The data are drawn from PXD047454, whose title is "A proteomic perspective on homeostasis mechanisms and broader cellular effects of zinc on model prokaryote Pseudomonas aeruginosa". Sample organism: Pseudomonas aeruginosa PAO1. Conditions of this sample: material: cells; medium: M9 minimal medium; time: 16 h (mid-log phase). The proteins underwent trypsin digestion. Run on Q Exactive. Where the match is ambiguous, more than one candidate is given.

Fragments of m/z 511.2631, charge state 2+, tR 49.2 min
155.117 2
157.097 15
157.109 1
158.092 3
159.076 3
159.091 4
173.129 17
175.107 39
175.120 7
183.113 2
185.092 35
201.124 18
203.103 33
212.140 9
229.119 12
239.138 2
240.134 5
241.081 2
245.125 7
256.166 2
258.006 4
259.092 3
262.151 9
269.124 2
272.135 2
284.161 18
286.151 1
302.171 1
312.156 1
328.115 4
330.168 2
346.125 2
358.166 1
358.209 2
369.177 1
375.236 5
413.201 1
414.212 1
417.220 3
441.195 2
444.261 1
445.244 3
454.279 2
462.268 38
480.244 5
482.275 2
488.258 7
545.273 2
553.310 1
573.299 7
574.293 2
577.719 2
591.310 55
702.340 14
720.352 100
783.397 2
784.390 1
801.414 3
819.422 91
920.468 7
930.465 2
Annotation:
- 175.120: y1 +R
- 262.151: y2 +S
- 375.236: y3 +L
- 462.268: y4 +S
- 591.310: y5 +E
- 720.352: y6 +E
- 819.422: y7 +V
- 920.468: y8 +T
- 203.103: b2 +TT
- 302.171: b3 +V
- 157.109: y1-18
- 158.092: y1-17
- 245.125: y2-17
- 358.209: y3-17
- 444.261: y4-18
- 445.244: y4-17
- 573.299: y5-18
- 702.340: y6-18
- 801.414: y7-18
- 185.092: b2-18
- 284.161: b3-18
- 413.201: b4-18
- 175.107: a2
- 173.129: internal TV-28
- 183.113: internal TV-18
- 201.124: internal TV
- 229.119: internal VE
- 241.081: internal EE-18
- 259.092: internal EE
- 312.156: internal TVE-18
- 328.115: internal EES-18
- 330.168: internal TVE
- 346.125: internal EES
Leading candidate: TTVEESLSR (very high, 99%)
Modified residues: none | Precursor error: +2.8 ppm | Explained intensity: 86% | Bonds covered: 8 of 8 | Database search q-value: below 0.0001 | From protein: Type IV major pilin protein PilA (pilA, P04739) | Taxon: Pseudomonas aeruginosa | Neutral mass: 1020.512 Da